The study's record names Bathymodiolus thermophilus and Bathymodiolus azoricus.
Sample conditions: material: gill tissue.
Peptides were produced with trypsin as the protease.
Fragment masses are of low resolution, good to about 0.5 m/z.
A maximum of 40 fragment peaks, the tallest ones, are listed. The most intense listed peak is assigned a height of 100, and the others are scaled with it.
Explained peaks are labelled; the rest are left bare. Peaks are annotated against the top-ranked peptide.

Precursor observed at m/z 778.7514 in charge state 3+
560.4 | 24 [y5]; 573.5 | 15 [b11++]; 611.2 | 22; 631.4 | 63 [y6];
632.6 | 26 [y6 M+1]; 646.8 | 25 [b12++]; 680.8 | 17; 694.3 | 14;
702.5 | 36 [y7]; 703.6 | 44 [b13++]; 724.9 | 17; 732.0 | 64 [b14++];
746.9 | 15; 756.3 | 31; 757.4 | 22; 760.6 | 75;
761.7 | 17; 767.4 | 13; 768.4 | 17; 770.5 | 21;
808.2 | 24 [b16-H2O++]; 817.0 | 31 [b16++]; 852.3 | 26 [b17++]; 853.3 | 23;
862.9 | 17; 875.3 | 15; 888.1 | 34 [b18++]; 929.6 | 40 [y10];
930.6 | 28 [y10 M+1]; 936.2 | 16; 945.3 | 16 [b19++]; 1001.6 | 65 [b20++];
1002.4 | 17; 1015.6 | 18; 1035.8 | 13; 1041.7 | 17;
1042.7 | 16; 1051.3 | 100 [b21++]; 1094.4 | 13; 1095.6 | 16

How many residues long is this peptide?
23 residues long.

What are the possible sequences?
TLADAMKDADIFLGVAAANLVSK (99%)

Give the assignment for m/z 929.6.
m/z 929.6 is y10: the last 10 residues (GVAAANLVSK), charge 1+.

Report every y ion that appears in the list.
y5, y6, y7 and y10.

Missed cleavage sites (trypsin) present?
After K7; 1 in total.

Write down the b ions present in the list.
b11, b12, b13, b14, b16, b17, b18, b19, b20 and b21.